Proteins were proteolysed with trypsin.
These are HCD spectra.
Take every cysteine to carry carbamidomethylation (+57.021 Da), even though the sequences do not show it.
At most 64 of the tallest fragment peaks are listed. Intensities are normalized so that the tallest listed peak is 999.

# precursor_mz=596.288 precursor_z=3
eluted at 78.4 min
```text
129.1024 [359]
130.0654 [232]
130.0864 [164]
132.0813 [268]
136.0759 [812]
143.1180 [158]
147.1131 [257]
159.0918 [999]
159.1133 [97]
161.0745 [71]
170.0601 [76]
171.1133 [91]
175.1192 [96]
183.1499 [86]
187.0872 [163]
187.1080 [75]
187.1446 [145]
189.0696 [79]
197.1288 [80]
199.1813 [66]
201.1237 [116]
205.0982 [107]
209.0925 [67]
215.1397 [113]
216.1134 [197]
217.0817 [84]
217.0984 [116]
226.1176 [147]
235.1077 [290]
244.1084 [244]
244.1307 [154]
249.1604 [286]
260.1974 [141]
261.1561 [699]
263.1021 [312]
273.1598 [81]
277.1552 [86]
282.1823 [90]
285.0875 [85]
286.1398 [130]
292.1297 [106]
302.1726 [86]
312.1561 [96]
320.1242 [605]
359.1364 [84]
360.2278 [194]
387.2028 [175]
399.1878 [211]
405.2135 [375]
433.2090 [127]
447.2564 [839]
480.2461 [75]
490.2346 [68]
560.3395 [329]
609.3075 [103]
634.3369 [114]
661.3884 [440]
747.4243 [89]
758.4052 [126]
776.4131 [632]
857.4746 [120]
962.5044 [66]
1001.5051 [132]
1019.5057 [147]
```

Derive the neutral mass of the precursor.
1785.842 Da [(m/z − 1.00728) × 3].

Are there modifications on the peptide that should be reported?
No reportable modification.

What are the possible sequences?
FDGIFGMGWDTISVNK
Reliability: confident, 99%

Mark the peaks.
159.0918 is immonium W, 447.2564 is y4, 261.1561 is y2, 776.4131 is y7, 320.1242 is b3, 661.3884 is y6, 405.2135 is a4, 129.1024 is y1-H2O, 560.3395 is y5, 263.1021 is b2, 235.1077 is a2, 147.1131 is y1, 244.1084 is internal GW, 216.1134 is internal GW-CO, 360.2278 is y3, 130.0864 is y1-NH3, 143.1180 is internal GI-CO, 244.1307 is y2-NH3, 1019.5057 is y9, 187.1446 is internal TI-CO, 1001.5051 is y9-H2O, 286.1398 is internal DGI, 433.2090 is b4, 758.4052 is y7-H2O, 201.1237 is internal IS, 215.1397 is internal TI, 205.0982 is internal FG, 292.1297 is a3, 159.1133 is internal SV-CO, 171.1133 is internal GI, 302.1726 is internal TIS, 217.0817 is internal DT, 359.1364 is internal GWD, 197.1288 is internal TI-H2O, 189.0696 is internal GM, 187.1080 is internal SV, 161.0745 is internal GM-CO, 962.5044 is y8

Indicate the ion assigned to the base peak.
Peak m/z 159.0918 -> immonium W: the immonium ion of tryptophan.